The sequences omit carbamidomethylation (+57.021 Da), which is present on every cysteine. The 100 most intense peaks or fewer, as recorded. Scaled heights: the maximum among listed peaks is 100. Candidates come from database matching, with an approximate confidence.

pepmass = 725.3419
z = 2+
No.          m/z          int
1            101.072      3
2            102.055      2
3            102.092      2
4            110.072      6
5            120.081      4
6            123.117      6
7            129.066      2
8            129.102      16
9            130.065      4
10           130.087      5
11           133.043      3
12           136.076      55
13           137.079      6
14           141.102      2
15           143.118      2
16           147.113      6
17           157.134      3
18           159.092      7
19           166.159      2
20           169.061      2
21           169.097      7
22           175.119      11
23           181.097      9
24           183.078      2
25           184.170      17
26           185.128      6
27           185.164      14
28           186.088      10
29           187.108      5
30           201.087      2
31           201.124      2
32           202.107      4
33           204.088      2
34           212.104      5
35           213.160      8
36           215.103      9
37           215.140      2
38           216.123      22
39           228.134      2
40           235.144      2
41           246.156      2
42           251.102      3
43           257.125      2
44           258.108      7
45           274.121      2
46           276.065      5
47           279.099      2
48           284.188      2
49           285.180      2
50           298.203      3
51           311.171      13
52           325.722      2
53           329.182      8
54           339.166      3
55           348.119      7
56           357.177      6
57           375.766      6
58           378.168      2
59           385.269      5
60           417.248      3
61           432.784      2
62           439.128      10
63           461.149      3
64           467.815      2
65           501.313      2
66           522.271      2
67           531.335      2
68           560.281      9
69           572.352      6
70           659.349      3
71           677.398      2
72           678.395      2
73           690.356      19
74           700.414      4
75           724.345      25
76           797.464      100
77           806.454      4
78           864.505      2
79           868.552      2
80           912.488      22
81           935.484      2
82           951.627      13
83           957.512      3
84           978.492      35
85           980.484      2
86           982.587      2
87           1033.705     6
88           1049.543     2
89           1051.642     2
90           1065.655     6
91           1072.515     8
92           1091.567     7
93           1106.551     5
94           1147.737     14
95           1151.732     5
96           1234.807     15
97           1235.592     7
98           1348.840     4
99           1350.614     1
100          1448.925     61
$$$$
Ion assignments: 175.119 (y1) | 501.313 (y4) | 572.352 (y5) | 700.414 (y6) | 797.464 (y7) | 912.488 (y8) | 1072.515 (y9) | 1235.592 (y10) | 1350.614 (y11) | 215.103 (b2) | 378.168 (b3) | 187.108 (a2) | 439.128 (internal DYC) | 101.072 (Q immonium) | 133.043 (C(cam) immonium) | 136.076 (Y immonium) | 137.079 (Y immonium 13C)
Leading candidate: VDYCDPQANLVR (0.99)
Theoretical neutral mass: 1448.6718 Da
Precursor error: -1.8 ppm
Share of listed intensity explained: 32%
Bonds covered: 9 of 11
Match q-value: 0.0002
Protein: Nucleoside diphosphate kinase, putative (Tb09.211.2560, Q38DQ0)
Protein's organism: Trypanosoma brucei
Order not fixed by the main ion series: N9-V11

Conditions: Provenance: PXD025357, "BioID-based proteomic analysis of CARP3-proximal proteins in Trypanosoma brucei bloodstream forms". The origin of the sample is Trypanosoma brucei. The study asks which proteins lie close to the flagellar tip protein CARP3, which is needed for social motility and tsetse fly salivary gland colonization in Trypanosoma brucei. Recorded for this sample: material: cells; time: bloodstream form. The digestion used trypsin. MS instrument: Q Exactive. Note that fragments of known charge are reported as if singly charged.